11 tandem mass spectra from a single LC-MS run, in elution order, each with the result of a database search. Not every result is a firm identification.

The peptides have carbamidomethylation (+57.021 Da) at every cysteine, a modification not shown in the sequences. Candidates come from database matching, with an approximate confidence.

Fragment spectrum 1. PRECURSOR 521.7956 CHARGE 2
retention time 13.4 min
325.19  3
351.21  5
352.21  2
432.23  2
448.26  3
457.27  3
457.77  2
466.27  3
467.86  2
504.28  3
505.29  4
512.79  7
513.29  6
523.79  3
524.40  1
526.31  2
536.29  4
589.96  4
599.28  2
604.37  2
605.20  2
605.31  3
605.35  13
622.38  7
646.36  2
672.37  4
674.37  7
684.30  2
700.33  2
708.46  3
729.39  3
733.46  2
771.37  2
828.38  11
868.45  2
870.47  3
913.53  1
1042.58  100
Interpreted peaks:
m/z 622.38: y5
m/z 913.53: y7 +YK
m/z 457.27: y7++
m/z 674.37: b5
m/z 868.45: b7 +PP
m/z 351.21: y3-H2O
m/z 605.35: y5-NH3
m/z 733.46: y6-NH3
m/z 646.36: a5
m/z 512.79: precursor-H2O++
m/z 513.29: precursor-NH3++
m/z 1042.58: precursor
m/z 448.26: PRPP internal
Proposed sequence: EYKPRPPR - fairly high, 95%
Mass error: +4.5 ppm
Order not shown by the fragments: Y2-K3, P4-R5

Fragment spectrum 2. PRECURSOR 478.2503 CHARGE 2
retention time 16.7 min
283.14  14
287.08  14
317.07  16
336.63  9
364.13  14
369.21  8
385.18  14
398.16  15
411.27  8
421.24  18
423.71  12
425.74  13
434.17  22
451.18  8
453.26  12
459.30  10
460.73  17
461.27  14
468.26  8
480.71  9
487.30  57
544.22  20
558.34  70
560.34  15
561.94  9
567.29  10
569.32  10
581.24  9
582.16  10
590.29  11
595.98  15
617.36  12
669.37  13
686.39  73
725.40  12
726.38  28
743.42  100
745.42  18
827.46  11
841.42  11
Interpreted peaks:
m/z 487.30: y4
m/z 558.34: y5 +A
m/z 686.39: y6 +Q
m/z 743.42: y7 +G
m/z 669.37: y6-NH3
m/z 726.38: y7-NH3
m/z 283.14: PGQ internal
m/z 385.18: GQAQ internal
Proposed sequence: DPGQAQALR - high, 99%
Mass error: -2.3 ppm
Order not shown by the fragments: D1-P2, Q6-R9

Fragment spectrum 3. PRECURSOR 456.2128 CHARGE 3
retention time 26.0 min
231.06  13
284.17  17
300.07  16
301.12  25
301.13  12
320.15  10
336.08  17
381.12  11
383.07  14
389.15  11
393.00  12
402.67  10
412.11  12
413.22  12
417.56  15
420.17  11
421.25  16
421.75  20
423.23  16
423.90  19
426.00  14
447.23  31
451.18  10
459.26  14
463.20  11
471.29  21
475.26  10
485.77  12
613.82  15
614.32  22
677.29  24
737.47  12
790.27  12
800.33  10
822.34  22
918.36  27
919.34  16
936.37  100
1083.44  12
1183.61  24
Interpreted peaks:
m/z 284.17: y2 +HK
m/z 447.23: y3 +Y
m/z 677.29: y5 +DD
m/z 936.37: y8 +DGS
m/z 1083.44: b10
m/z 918.36: y8-H2O
m/z 919.34: y8-NH3
m/z 475.26: IVFD internal
Proposed sequence: AIVFDGSDDYHK - fairly high, 90%
Mass error: -2.6 ppm
Order not shown by the fragments: A1-F4, D5-S7, H11-K12

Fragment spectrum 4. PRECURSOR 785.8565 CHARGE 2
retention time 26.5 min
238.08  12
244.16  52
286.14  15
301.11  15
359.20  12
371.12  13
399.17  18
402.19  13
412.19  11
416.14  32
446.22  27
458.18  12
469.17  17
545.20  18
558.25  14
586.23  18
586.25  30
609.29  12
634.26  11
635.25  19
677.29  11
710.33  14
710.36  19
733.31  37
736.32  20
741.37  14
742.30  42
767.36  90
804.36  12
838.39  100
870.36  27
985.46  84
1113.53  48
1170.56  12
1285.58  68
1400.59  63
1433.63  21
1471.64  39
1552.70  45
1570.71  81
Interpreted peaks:
m/z 767.36: y7
m/z 1471.64: y14
m/z 736.32: y14++
m/z 804.36: b8
m/z 1570.71: precursor
Proposed sequence: VQFGAEGDSPSDFSK - low, 60%

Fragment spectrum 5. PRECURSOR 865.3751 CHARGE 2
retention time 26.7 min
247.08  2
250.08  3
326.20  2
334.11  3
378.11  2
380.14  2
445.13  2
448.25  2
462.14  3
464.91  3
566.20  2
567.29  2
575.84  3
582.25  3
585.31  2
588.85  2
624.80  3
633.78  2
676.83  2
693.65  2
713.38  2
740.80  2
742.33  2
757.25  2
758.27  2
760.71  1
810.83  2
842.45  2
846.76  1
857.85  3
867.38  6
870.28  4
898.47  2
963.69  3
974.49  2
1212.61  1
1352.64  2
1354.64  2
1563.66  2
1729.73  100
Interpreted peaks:
m/z 448.25: y4
m/z 585.31: y5 +H
m/z 842.45: y7 +EK
m/z 1352.64: y11
m/z 676.83: y11++
m/z 742.33: y12++ +M
m/z 247.08: b2 +MD
m/z 378.11: b3 +M
m/z 757.25: b6 +SEY
m/z 567.29: y5-H2O
m/z 624.80: y10-NH3++
m/z 870.28: b7-H2O
m/z 1729.73: precursor
Proposed sequence: MDMSEYMEKHSVSR - fairly high, 90%
Mass error: +5.0 ppm
Order not shown by the fragments: M1-D2, S4-Y6, E8-K9, S11-R14

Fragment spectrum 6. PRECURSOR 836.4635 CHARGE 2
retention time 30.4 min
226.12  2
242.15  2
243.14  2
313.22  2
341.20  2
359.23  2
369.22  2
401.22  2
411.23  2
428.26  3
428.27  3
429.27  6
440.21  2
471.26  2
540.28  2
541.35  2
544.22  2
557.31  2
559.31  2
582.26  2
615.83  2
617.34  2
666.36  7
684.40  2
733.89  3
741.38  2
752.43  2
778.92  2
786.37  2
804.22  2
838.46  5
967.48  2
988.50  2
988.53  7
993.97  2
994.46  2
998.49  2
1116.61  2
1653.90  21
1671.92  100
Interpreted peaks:
m/z 428.26: y4
m/z 541.35: y5 +I
m/z 988.53: y9
m/z 1116.61: y10 +K
m/z 615.83: y11++ +N
m/z 666.36: y12++ +T
m/z 242.15: b3 +VAA
m/z 684.40: b7
m/z 967.48: b10-NH3
Proposed sequence: VAAVTNKGNEFIPVGR - fairly high, 90%
Mass error: +1.2 ppm
Order not shown by the fragments: V1-A3, G8-F11, P13-R16

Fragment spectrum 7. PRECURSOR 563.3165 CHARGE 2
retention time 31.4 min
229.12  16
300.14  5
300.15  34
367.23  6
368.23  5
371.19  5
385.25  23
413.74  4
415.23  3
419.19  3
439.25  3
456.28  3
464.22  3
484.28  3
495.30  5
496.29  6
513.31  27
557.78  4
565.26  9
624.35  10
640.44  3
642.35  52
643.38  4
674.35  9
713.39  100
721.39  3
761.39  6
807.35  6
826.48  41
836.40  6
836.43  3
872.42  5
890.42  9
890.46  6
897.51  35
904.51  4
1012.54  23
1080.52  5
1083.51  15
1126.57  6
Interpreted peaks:
m/z 385.25: y3 +PLR
m/z 513.31: y4 +Q
m/z 642.35: y5 +E
m/z 713.39: y6 +A
m/z 826.48: y7 +L
m/z 413.74: y7++
m/z 897.51: y8 +A
m/z 1012.54: y9 +D
m/z 229.12: b2 +LD
m/z 300.15: b3 +A
m/z 484.28: b5 +LA
m/z 368.23: y3-NH3
m/z 495.30: y4-H2O
m/z 496.29: y4-NH3
m/z 624.35: y5-H2O
m/z 371.19: DALA internal
Proposed sequence: LDALAEQPLR - high, 99%
Mass error: -0.5 ppm
Order not shown by the fragments: P8-R10

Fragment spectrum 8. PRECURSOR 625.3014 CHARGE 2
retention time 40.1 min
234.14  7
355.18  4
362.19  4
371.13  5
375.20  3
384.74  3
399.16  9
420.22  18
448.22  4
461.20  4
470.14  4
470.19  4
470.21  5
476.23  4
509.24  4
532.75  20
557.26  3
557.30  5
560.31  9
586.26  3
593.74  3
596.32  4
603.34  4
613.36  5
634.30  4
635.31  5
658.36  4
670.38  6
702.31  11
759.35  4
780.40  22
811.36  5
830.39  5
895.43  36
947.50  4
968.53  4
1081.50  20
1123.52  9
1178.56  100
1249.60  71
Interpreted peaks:
m/z 234.14: y2 +SK
m/z 420.22: y3 +W
m/z 362.19: y6++ +GFV
m/z 780.40: y7 +G
m/z 895.43: y8 +D
m/z 448.22: y8++
m/z 1081.50: y9 +W
m/z 1178.56: y10 +P
m/z 355.18: b3 +APW
m/z 470.21: b4 +D
m/z 830.39: b8
m/z 532.75: y9-NH3++
m/z 1249.60: precursor
m/z 399.16: PWD internal
Proposed sequence: APWDGGFVWSK - high, 99%
Mass error: -3.6 ppm
Order not shown by the fragments: G6-V8, S10-K11

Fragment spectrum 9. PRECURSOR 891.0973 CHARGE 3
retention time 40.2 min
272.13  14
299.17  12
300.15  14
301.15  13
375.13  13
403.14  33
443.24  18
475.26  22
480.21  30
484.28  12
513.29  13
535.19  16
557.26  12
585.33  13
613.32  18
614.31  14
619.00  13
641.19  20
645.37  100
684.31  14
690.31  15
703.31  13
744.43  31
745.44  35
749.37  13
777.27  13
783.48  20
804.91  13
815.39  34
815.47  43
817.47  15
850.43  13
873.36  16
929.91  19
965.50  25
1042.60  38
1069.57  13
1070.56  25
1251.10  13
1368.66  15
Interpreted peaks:
m/z 475.26: y4
m/z 645.37: y6 +GL
m/z 744.43: y7 +V
m/z 815.47: y8 +A
m/z 1042.60: y11 +GGL
m/z 403.14: b4
m/z 777.27: b7 +MNE
m/z 272.13: y2-NH3
m/z 484.28: y10-H2O++
m/z 513.29: y11-NH3++
m/z 299.17: GGLA internal
m/z 301.15: SVN internal
m/z 375.13: MNE internal
Proposed sequence: TGEDMNEIYKETSMGGLAVGLSVNR - fairly high, 90%
Mass error: +2.7 ppm
Order not shown by the fragments: T1-D4, M5-E7, I8-M14, G15-L17, G20-L21, S22-R25

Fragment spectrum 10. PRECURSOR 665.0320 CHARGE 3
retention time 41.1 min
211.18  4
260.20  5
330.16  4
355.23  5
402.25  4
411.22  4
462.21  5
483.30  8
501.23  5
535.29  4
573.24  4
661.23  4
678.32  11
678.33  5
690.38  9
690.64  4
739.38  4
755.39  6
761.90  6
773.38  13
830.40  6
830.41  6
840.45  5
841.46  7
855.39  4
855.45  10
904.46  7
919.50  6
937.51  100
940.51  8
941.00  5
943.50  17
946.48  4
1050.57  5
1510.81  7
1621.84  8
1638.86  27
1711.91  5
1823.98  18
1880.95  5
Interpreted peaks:
m/z 260.20: y2 +LK
m/z 840.45: y7
m/z 937.51: y8 +P
m/z 690.38: y12++
m/z 1510.81: y13 +M
m/z 1638.86: y14 +Q
m/z 855.45: y15++ +A
m/z 940.51: y17++ +GL
m/z 355.23: b4
m/z 483.30: b5 +Q
m/z 830.41: b8 +MSE
m/z 943.50: b9 +L
m/z 919.50: y8-H2O
m/z 1621.84: y14-NH3
m/z 678.33: PPDRPD internal
Proposed sequence: LGLAQMSELIPPDRPDLK - high, 99%
Mass error: +1.4 ppm
Order not shown by the fragments: G2-L3, S7-E8, P12-D16, L17-K18

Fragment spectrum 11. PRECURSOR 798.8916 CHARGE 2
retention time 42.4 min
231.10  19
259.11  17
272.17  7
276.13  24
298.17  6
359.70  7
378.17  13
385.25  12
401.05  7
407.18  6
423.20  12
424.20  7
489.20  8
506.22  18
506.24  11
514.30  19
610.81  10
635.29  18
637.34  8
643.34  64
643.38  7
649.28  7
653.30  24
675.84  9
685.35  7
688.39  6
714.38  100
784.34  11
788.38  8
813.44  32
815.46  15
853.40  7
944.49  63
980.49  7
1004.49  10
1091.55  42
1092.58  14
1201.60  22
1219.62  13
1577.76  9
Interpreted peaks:
m/z 272.17: y2 +PR
m/z 385.25: y3 +L
m/z 514.30: y4 +E
m/z 643.34: y5 +E
m/z 714.38: y6 +A
m/z 813.44: y7 +V
m/z 944.49: y8 +M
m/z 1091.55: y9 +F
m/z 1219.62: y10 +Q
m/z 231.10: b2 +TE
m/z 378.17: b3 +F
m/z 506.22: b4 +Q
m/z 653.30: b5 +F
m/z 784.34: b6 +M
m/z 1201.60: y10-H2O
m/z 489.20: b4-NH3
m/z 635.29: b5-H2O
m/z 276.13: FQ internal
m/z 423.20: FQF internal
Proposed sequence: TEFQFMVAEELPR - high, 99%
Mass error: +2.0 ppm
Order not shown by the fragments: T1-E2, P12-R13

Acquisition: Sample: Caulobacter vibrioides NA1000. The sample: strain: NA1000; material: whole cells. Protease used: trypsin. Acquisition was done on timsTOF Pro.